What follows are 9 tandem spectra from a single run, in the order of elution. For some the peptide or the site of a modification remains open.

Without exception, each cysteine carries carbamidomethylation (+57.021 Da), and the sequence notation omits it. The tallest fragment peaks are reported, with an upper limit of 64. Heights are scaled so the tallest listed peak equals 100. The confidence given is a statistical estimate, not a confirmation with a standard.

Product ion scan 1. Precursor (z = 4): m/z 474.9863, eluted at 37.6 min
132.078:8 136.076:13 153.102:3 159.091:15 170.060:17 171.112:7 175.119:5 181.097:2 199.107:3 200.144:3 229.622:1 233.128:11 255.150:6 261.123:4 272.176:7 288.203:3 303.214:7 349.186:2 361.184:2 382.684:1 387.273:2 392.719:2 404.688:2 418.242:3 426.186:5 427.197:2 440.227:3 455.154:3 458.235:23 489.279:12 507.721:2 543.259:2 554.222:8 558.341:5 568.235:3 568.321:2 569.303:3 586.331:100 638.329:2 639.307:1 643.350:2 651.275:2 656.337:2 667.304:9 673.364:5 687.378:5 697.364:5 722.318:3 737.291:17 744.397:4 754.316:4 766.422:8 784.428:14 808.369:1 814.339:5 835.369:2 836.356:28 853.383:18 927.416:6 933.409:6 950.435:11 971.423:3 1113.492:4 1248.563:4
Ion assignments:
303.214 → y2
418.242 → y3
489.279 → y4
586.331 → y5
687.378 → y6
784.428 → y7
392.719 → y7(2+)
754.316 → b6
853.383 → b7
427.197 → b7(2+)
950.435 → b8
1113.492 → b9
568.321 → y5-18
569.303 → y5-17
766.422 → y7-18
835.369 → b7-18
272.176 → a2
171.112 → internal PT-28
181.097 → internal PT-18
199.107 → internal PT
233.128 → internal PY-28
261.123 → internal PY
440.227 → internal PADR
455.154 → internal SDHD
638.329 → internal PTPADR
136.076 → Imm-Y
159.091 → Imm-W
Proposed sequence: WLSDHDVPYPTPADRK 0.99
PTMs: none | Share of listed intensity explained: 56% | Cleavages seen: 9 of 15 | Protein: MSC1 protein (SMACR_07332, A0A8S8ZCX6) | Taxon: Sordaria macrospora | Order not fixed by the main ion series: W1-D6, R15-K16

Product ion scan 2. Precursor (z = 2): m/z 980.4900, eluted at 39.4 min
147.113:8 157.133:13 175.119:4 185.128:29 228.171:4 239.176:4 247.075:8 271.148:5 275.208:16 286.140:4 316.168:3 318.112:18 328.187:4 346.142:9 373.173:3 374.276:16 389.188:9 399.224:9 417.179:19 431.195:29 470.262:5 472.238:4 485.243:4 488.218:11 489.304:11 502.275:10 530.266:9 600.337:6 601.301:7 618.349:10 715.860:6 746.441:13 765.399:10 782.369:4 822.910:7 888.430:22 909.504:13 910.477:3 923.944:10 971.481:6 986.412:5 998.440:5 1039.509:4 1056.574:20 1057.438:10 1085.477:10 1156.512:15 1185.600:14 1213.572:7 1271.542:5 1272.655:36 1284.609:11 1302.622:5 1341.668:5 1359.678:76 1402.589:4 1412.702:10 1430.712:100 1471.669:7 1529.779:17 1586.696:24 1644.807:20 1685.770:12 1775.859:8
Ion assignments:
147.113 → y1
275.208 → y2
374.276 → y3
489.304 → y4
618.349 → y5
746.441 → y6
909.504 → y7
1056.574 → y8
1185.600 → y9
1272.655 → y10
1359.678 → y11
1430.712 → y12
715.860 → y12(2+)
1529.779 → y13
765.399 → y13(2+)
1644.807 → y14
822.910 → y14(2+)
1775.859 → y15
888.430 → y15(2+)
923.944 → y16(2+)
185.128 → b2
316.168 → b3
431.195 → b4
530.266 → b5
601.301 → b6
1471.669 → b13
1586.696 → b14
1685.770 → b15
600.337 → y5-18
1341.668 → y11-18
1412.702 → y12-18
157.133 → a2
971.481 → precursor-18(2+)
228.171 → internal VK
247.075 → internal MD
286.140 → internal DVA
318.112 → internal AMD
346.142 → internal MDV
373.173 → internal KED
417.179 → internal AMDV
472.238 → internal KEDV
Proposed sequence: IAMDVASSEFYKEDVKK 0.99
PTMs: none | Share of listed intensity explained: 81% | Cleavages seen: 16 of 16 | Protein: Enolase (SMACR_00379, A0A8S8ZQ61) | Taxon: Sordaria macrospora | Order not fixed by the main ion series: none

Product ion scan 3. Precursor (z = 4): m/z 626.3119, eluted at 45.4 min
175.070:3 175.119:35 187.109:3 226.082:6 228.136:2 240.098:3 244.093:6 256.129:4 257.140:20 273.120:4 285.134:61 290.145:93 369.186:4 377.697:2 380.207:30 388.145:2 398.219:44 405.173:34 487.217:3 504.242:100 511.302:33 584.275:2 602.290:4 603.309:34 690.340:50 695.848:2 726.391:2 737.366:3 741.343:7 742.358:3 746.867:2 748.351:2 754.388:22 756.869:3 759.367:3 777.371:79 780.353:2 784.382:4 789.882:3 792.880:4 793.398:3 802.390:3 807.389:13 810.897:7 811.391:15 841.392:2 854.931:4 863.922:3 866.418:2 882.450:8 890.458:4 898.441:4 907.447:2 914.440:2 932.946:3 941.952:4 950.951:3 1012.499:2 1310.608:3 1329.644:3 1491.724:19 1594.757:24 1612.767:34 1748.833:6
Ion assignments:
175.119 → y1
290.145 → y2
405.173 → y3
504.242 → y4
603.309 → y5
690.340 → y6
777.371 → y7
890.458 → y8
695.848 → y12(2+)
810.897 → y14(2+)
1748.833 → y15
285.134 → b2
398.219 → b3
511.302 → b4
754.388 → b6
377.697 → b6(2+)
882.450 → b7
1612.767 → b13
273.120 → y2-17
388.145 → y3-17
487.217 → y4-17
759.367 → y7-18
380.207 → b3-18
737.366 → b6-17
369.186 → b6-17(2+)
1594.757 → b13-18
898.441 → b15-17(2+)
941.952 → b16-17(2+)
257.140 → a2
726.391 → a6
175.070 → internal SS
187.109 → internal SV
226.082 → internal NE-18
228.136 → internal LN
244.093 → internal NE
Proposed sequence: HFILNEQETNRETISSVVDDR 0.99
PTMs: none | Share of listed intensity explained: 86% | Cleavages seen: 14 of 20 | Protein: Beta-glucosidase cel3A (SMACR_05638, A0A8S8ZIP8) | Taxon: Sordaria macrospora | Order not fixed by the main ion series: H1-F2, N5-E6, E8-T9, N10-T13

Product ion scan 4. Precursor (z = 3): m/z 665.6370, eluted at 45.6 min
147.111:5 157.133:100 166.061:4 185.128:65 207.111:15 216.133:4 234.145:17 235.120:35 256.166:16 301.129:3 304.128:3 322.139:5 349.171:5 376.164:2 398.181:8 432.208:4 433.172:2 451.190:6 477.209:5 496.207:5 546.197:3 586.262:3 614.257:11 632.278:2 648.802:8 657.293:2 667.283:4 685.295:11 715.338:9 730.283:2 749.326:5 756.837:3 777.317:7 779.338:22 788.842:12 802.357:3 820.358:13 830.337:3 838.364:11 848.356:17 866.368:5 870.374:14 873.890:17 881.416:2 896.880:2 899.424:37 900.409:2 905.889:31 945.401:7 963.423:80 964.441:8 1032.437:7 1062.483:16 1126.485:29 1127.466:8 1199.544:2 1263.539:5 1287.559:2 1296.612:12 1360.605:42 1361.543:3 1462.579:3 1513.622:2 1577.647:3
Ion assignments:
147.111 → y1
234.145 → y2
349.171 → y3
496.207 → y4
779.338 → y6
866.368 → y7
963.423 → y8
1126.485 → y9
1263.539 → y10
632.278 → y10(2+)
1360.605 → y11
788.842 → y13(2+)
870.374 → y14(2+)
905.889 → y15(2+)
185.128 → b2
256.166 → b3
216.133 → y2-18
432.208 → y4-64
715.338 → y6-64
848.356 → y7-18
899.424 → y8-64
1062.483 → y9-64
1199.544 → y10-64
756.837 → y13-64(2+)
873.890 → y15-64(2+)
896.880 → y15-18(2+)
157.133 → a2
235.120 → internal PH
301.129 → internal HY
304.128 → internal AYS-18
322.139 → internal AYS
398.181 → internal PHY
451.190 → internal SEPH
730.283 → internal PSPWM(ox)D
Proposed sequence: ALAYSEPHYPSPWM(ox)DSK 0.99
PTMs: oxidation on M14 | Share of listed intensity explained: 79% | Cleavages seen: 13 of 16 | Protein: Beta-glucosidase cel3A (SMACR_04515, A0A8S8ZR20) | Taxon: Sordaria macrospora | Order not fixed by the main ion series: A1-L2, S5-E6, P12-W13

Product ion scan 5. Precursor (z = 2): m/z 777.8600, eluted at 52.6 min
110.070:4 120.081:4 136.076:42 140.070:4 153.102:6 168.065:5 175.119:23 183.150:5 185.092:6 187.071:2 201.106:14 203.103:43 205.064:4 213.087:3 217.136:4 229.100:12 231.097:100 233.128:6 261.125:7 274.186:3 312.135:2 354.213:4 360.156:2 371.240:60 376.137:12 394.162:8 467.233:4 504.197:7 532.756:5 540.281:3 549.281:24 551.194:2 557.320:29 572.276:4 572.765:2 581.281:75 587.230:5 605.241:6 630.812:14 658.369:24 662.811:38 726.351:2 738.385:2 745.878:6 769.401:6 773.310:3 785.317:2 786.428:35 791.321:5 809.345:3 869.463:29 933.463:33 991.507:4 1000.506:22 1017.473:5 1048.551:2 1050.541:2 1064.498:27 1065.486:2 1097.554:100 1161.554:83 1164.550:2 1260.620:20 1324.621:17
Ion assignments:
175.119 → y1
274.186 → y2
371.240 → y3
557.320 → y4
658.369 → y5
786.428 → y6
933.463 → y7
467.233 → y7(2+)
1064.498 → y8
532.756 → y8(2+)
1161.554 → y9
581.281 → y9(2+)
1324.621 → y10
662.811 → y10(2+)
231.097 → b2
394.162 → b3
354.213 → y3-17
769.401 → y6-17
869.463 → y7-64
1000.506 → y8-64
1097.554 → y9-64
549.281 → y9-64(2+)
572.276 → y9-18(2+)
572.765 → y9-17(2+)
1260.620 → y10-64
630.812 → y10-64(2+)
213.087 → b2-18
203.103 → a2
201.106 → internal PM-28
229.100 → internal PM
233.128 → internal YP-28
261.125 → internal YP
376.137 → internal PMM(ox)
504.197 → internal PMM(ox)Q
605.241 → internal PMM(ox)QT
791.321 → internal PMM(ox)QTW
136.076 → Imm-Y
Proposed sequence: TEYPMM(ox)QTWPVR 0.99
PTMs: oxidation on M6 | Share of listed intensity explained: 91% | Cleavages seen: 10 of 11 | Protein: V-type proton ATPase catalytic subunit A (SMACR_07533, A0A8S8ZUJ3) | Taxon: Sordaria macrospora | Order not fixed by the main ion series: T1-E2

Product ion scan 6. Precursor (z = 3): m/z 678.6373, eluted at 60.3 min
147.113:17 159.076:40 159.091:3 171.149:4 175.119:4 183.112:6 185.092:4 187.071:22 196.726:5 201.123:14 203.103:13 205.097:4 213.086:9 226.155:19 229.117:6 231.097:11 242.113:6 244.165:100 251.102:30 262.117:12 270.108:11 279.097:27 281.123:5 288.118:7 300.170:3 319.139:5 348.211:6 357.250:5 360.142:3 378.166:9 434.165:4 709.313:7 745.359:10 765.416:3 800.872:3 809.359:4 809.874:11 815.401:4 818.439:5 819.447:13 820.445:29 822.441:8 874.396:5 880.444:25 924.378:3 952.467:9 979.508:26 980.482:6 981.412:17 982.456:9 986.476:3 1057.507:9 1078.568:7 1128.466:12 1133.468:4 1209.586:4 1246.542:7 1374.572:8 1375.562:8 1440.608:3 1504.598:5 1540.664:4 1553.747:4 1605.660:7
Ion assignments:
147.113 → y1
244.165 → y2
357.250 → y3
815.401 → y7
952.467 → y8
187.071 → b2
288.118 → b3
226.155 → y2-18
1553.747 → y13-64
800.872 → y13-17(2+)
270.108 → b3-18
159.076 → a2
360.142 → internal TEE
Proposed sequence: DATEEFEM(ox)LHDDEVIPK 0.90
PTMs: oxidation on M8 | Share of listed intensity explained: 35% | Cleavages seen: 7 of 16 | Protein: fumarate reductase (NADH) (SMACR_05782, A0A8S8ZKZ3) | Taxon: Sordaria macrospora | Order not fixed by the main ion series: D1-A2, E4-L9, D11-V14

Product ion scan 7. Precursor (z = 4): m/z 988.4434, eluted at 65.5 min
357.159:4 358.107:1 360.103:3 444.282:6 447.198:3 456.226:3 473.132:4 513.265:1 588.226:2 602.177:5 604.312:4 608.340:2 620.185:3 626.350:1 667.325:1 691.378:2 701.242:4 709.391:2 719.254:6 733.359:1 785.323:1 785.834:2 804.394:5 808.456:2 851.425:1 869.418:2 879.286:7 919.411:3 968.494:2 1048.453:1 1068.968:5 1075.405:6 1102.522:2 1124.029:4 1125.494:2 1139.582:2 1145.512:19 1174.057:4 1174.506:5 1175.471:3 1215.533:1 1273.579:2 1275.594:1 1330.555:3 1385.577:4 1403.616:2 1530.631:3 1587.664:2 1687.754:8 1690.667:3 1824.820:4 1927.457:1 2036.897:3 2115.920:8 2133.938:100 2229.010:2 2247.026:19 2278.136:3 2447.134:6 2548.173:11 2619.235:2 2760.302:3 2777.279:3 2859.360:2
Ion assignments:
444.282 → y4
604.312 → y5
733.359 → y6
804.394 → y7
919.411 → y8
1048.453 → y9
1145.512 → y10
1273.579 → y12
1687.754 → y16
1824.820 → y17
2036.897 → y19
2133.938 → y20
2247.026 → y21
1124.029 → y21(2+)
2447.134 → y23
2548.173 → y24
2619.235 → y25
2777.279 → y27
620.185 → b5
719.254 → b6
879.286 → b7
1075.405 → b9
1403.616 → b27(2+)
2115.920 → y20-18
2229.010 → y21-18
2760.302 → y27-17
2859.360 → y28-17
358.107 → b3-18
473.132 → b4-18
602.177 → b5-18
701.242 → b6-18
1385.577 → b13-18
1587.664 → b15-18
1215.533 → b23-18(2+)
357.159 → internal VCP
360.103 → internal DDE
447.198 → internal PPDH
456.226 → internal VCPV
Proposed sequence: EMDDEVCPVVGTATTVLPPDHPSTEGAPEDAECPVTK 0.99
PTMs: only the fixed ones | Share of listed intensity explained: 83% | Cleavages seen: 21 of 36 | Protein: Uncharacterized protein (SMACR_03617, A0A8S8ZZ68) | Taxon: Sordaria macrospora | Order not fixed by the main ion series: E1-E5, P8-V9, G11-T12, T15-V16, P19-D20, P22-E25, G26-A27, P34-K37

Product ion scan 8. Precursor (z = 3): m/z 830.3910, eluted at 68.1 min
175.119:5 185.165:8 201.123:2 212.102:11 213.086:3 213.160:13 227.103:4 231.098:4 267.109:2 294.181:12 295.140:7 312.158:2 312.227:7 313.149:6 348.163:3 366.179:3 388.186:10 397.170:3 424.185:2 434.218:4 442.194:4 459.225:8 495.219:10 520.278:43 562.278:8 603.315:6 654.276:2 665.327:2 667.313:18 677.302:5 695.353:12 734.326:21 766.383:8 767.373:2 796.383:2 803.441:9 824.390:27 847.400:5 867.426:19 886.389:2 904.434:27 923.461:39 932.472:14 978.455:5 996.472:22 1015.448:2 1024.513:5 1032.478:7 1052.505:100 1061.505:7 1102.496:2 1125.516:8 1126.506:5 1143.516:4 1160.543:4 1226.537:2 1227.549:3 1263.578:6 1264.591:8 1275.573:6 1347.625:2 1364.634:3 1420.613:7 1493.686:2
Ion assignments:
294.181 → y2
520.278 → y4
667.313 → y5
766.383 → y6
867.426 → y7
434.218 → y7(2+)
996.472 → y8
1125.516 → y9
388.186 → b3
459.225 → b4
695.353 → b6
824.390 → b7
923.461 → b8
1052.505 → b9
1364.634 → b12
1493.686 → b13
603.315 → y5-64
932.472 → y8-64
978.455 → y8-18
1420.613 → y12-17
442.194 → b4-17
1347.625 → b12-17
1024.513 → a9
201.123 → internal TV
212.102 → internal PN
213.086 → internal TE-18
227.103 → internal EP
231.098 → internal TE
267.109 → internal HE
295.140 → internal PNT-18
313.149 → internal PNT
366.179 → internal VHE
495.219 → internal HEVE
Proposed sequence: (pyro)-QYLAVHEVEPNTEETVM(ox)PEFK 0.99
PTMs: cyclisation to pyroglutamate on the N-terminus and oxidation on M17 | Share of listed intensity explained: 70% | Cleavages seen: 13 of 20 | Protein: Uncharacterized protein (SMACR_08759, A0A8S8ZF92) | Taxon: Sordaria macrospora | Order not fixed by the main ion series: Q1-L3, V5-H6, P10-T12, P18-E19, F20-K21

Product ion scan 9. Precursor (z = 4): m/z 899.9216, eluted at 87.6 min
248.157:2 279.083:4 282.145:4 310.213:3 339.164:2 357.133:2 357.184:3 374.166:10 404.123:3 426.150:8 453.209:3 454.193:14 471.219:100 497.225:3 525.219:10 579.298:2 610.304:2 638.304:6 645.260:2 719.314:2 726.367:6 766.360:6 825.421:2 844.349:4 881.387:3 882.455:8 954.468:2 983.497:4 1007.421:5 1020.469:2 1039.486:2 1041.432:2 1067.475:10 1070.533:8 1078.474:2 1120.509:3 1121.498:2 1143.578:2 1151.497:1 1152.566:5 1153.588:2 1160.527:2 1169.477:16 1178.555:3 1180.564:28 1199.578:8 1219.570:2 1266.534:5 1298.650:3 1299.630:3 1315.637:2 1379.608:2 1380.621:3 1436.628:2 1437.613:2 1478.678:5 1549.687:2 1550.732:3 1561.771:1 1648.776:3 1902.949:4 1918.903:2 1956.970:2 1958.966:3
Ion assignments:
374.166 → y4
471.219 → y5
1648.776 → y16
279.083 → b2
426.150 → b3
525.219 → b4
638.304 → b5
766.360 → b6
881.387 → b7
1169.477 → b9
1266.534 → b10
1379.608 → b11
1478.678 → b12
453.209 → y5-18
454.193 → y5-17
497.225 → a4
610.304 → a5
282.145 → internal PPS
310.213 → internal PLV
339.164 → internal PPSG
404.123 → internal QDC
1380.621 → b11 13C
Proposed sequence: MM(ox)FVLQDCQPLVVGGQEYKEDLGTNSGLPPSGN 0.45; M(ox)MFVLQDCQPLVVGGQEYKEDLGTNSGLPPSGN 0.40
The doubt is over which residue is modified.
Protein: Cupin type-2 domain-containing protein (SMACR_03348, A0A8S8ZK08) | Taxon: Sordaria macrospora
Probably mixed in: FYTERDPSAIPWSETGADYIVESTGVFTTTEK, 4+, precursor 900.17. Ions: y5 579.298, y6 726.367, y8 882.455, y9 983.497, b9 1067.475, y10 1070.533, b10 1180.564, y11 1199.578, y12 1298.650, b13 1550.732

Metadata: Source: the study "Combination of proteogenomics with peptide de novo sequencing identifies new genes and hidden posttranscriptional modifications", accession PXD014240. The sample material stems from Sordaria macrospora. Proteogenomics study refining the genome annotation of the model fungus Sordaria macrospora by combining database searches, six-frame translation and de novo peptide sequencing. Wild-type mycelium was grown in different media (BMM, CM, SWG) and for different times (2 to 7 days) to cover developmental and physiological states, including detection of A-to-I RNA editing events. Conditions of this sample: strain: R19027 (wild type); genotype: wild type; genome: PRJNA391581; material: mycelium; time: 7 days; medium: BMM liquid medium; method: trypsin digestion, pH 8. The digesting enzyme was trypsin.